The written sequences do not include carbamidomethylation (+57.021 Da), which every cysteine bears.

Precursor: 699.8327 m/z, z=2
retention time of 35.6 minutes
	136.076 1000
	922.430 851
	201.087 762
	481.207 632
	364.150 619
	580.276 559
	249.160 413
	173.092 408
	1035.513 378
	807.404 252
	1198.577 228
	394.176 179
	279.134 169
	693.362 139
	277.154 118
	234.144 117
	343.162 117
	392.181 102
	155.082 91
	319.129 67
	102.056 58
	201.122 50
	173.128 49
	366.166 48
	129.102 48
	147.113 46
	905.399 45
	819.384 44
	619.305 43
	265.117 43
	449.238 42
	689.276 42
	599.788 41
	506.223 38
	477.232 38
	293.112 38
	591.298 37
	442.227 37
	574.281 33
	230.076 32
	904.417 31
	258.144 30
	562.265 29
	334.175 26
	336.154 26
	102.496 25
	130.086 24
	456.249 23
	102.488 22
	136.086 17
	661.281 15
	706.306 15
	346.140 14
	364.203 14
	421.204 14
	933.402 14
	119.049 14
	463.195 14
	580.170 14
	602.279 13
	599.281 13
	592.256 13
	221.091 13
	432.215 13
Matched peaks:
| m/z | ion |
|---|---|
| 147.113 | y1 |
| 234.144 | y2 |
| 394.176 | y3 |
| 481.207 | y4 |
| 580.276 | y5 |
| 693.362 | y6 |
| 807.404 | y7 |
| 922.430 | y8 |
| 1035.513 | y9 |
| 1198.577 | y10 |
| 599.788 | y10^2 |
| 201.087 | b2 |
| 364.150 | b3 |
| 477.232 | b4 |
| 592.256 | b5 |
| 706.306 | b6 |
| 819.384 | b7 |
| 129.102 | y1-18 |
| 130.086 | y1-17 |
| 463.195 | y4-18 |
| 562.265 | y5-18 |
| 904.417 | y8-18 |
| 905.399 | y8-17 |
| 346.140 | b3-18 |
| 689.276 | b6-17 |
| 173.092 | a2 |
| 336.154 | a3 |
| 449.238 | a4 |
| 230.076 | int DN |
| 249.160 | int YI-28 |
| 265.117 | int EY-28 |
| 277.154 | int YI |
| 293.112 | int EY |
| 343.162 | int IDN |
| 392.181 | int YID |
| 442.227 | int DNIV |
| 456.249 | int IDNI |
| 506.223 | int YIDN |
| 102.056 | Imm-E |
| 136.076 | Imm-Y |
Candidates:
1) AEYIDNIVSCSK (very strong, 99%)
Mass error: +0.8 ppm; Matched intensity: 90%; Backbone bonds with an ion: 10 of 11; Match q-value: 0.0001; Protein match: Uncharacterized protein (PSYICH_LOCUS6820, A0A9P0GC37); Protein's organism: Psylliodes chrysocephalus; Measured neutral mass: 1397.651 Da

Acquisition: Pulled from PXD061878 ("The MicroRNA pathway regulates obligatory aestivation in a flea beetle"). Sample from Psylliodes chrysocephalus. Conditions of this sample: material: whole body, adult females (pool of 4). Protein cleavage by trypsin. Instrument: Q Exactive (fragmentation by HCD).